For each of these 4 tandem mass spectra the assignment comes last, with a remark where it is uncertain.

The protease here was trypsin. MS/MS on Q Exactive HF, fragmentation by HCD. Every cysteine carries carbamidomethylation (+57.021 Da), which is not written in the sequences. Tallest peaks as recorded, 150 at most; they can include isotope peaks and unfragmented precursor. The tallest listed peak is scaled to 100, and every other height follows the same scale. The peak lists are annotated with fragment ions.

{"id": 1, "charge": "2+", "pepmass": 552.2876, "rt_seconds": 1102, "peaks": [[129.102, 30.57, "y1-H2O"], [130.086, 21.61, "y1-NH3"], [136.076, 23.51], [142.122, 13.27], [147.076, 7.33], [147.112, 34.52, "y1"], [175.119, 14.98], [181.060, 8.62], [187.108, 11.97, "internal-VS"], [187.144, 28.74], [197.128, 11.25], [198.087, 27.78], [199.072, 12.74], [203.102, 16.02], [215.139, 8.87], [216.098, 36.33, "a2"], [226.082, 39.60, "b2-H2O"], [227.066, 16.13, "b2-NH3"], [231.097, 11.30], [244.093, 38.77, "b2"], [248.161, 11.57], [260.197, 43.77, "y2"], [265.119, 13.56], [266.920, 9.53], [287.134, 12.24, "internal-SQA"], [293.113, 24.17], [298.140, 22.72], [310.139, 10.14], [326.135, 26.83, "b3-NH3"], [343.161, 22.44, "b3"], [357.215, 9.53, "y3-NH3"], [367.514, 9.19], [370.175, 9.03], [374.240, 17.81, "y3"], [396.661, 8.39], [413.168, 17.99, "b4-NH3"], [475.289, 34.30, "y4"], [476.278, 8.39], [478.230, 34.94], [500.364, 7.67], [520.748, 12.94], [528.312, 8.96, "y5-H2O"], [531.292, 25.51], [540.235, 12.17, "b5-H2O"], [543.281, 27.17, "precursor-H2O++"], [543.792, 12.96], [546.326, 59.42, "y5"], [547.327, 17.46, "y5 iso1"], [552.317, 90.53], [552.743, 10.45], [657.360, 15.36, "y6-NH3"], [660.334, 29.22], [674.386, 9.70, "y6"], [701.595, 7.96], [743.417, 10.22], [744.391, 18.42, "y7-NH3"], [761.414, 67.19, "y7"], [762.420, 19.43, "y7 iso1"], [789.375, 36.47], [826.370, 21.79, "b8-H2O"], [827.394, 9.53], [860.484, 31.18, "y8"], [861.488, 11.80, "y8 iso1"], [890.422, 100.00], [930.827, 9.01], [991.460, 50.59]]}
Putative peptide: QDVSQATNLK [0.99]
PTMs: none; Theoretical neutral mass: 1102.5619 Da; Error: -1.1 ppm; Explained intensity: 49%; Bond coverage: 8 of 9

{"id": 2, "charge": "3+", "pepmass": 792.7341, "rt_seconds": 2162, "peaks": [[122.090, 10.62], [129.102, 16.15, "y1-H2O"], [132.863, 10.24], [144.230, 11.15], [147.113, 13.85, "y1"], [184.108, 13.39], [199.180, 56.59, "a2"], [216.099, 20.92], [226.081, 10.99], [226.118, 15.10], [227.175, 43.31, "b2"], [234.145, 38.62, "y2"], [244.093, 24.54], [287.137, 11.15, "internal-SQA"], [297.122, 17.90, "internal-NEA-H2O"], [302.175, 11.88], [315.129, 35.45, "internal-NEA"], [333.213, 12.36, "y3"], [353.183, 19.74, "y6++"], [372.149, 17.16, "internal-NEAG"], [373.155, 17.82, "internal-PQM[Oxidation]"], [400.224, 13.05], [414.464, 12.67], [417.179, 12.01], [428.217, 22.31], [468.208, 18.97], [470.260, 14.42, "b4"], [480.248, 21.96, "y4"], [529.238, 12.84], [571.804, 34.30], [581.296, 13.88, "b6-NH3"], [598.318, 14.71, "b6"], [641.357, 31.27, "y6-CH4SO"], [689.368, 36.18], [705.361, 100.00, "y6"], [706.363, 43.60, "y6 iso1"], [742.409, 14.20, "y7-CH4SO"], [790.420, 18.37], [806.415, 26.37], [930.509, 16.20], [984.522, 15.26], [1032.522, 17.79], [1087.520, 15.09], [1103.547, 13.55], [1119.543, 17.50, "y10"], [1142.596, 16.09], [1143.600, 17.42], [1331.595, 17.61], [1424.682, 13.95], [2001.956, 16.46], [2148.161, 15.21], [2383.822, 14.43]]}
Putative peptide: ILNEAGISMLSQANQTPQM[Oxidation]VSK [0.65]; or ILNEAGISM[Oxidation]LSQANQTPQMVSK [0.20]

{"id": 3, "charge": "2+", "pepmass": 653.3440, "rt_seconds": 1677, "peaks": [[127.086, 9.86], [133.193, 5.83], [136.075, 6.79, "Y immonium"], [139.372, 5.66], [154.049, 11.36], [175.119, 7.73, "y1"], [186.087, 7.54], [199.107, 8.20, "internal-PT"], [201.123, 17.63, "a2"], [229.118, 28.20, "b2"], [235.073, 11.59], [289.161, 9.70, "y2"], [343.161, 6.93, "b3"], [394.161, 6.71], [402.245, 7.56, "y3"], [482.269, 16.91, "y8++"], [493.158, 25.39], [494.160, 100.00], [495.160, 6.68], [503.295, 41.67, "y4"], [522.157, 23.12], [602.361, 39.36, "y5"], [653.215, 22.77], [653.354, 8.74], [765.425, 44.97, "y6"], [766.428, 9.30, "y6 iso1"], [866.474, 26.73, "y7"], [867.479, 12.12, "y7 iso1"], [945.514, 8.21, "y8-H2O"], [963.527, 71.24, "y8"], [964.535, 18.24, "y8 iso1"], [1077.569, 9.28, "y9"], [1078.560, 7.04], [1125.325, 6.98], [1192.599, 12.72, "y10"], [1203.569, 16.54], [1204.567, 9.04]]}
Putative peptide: LDNPTYVTINR [0.99]
PTMs: none; Theoretical neutral mass: 1304.6725 Da; Error: +0.8 ppm; Explained intensity: 59%; Bond coverage: 10 of 10

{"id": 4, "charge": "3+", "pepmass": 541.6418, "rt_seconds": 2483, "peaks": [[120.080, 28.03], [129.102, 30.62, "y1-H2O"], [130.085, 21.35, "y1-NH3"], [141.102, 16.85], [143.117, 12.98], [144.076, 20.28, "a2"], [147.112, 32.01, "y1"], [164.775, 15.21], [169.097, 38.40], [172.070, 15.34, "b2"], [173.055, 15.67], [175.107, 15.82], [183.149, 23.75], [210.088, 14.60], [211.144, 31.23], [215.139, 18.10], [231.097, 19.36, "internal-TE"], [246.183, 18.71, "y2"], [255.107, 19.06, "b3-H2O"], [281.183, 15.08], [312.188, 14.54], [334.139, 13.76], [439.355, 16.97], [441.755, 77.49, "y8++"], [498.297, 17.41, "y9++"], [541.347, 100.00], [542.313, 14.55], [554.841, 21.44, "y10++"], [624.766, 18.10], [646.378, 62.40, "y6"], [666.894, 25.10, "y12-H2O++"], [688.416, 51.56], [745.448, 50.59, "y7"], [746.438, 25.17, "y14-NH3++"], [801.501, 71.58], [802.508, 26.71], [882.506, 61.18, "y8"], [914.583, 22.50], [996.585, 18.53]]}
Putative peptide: NGTEILIHVGLETVK [0.99]
PTMs: none; Theoretical neutral mass: 1621.9039 Da; Error: -0.2 ppm; Explained intensity: 46%; Bond coverage: 8 of 14